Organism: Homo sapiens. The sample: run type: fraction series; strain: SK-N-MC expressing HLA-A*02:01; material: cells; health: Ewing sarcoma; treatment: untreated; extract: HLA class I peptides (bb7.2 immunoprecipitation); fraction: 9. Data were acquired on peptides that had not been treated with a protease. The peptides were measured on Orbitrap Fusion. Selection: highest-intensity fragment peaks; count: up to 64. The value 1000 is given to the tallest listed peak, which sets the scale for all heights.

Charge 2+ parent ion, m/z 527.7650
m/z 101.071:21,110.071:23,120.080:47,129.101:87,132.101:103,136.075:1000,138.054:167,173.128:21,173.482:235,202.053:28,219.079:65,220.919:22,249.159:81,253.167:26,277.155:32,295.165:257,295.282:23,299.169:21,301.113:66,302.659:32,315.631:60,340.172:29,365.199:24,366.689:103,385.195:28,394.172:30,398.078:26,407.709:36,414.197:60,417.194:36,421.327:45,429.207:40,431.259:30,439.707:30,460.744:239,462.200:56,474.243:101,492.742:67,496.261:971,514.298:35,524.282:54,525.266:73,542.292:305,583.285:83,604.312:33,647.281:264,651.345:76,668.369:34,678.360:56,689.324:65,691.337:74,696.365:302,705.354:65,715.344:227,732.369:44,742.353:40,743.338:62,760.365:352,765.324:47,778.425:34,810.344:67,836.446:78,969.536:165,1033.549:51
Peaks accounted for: 132.101 is y(1) | 295.165 is y(2) | 836.446 is y(7) | 219.079 is b(2) | 462.200 is b(4) | 647.281 is b(6) | 760.365 is b(7) | 277.155 is y(2)-H2O | 583.285 is b(6)-CH4SO | 315.631 is b(6)-NH3 2+ | 696.365 is b(7)-CH4SO | 742.353 is b(7)-H2O | 743.338 is b(7)-NH3 | 732.369 is a(7) | 299.169 is int. GQL | 301.113 is int. DGQ | 414.197 is int. DGQL | 429.207 is int. KDGQ | 101.071 is imm(Q) | 136.075 is imm(Y)
Rank 1: AM[Oxidation]KDGQLYL
Est. probability: 99%
Formula: C46H75N11O15S | Calculated monoisotopic mass: 1053.5165 Da | Backbone bonds with an ion: 5 of 8 | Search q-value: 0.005 | Species: Homo sapiens | Measured neutral mass: 1053.515 Da | Order taken from the database: A1-M2, K3-D4, G5-Q6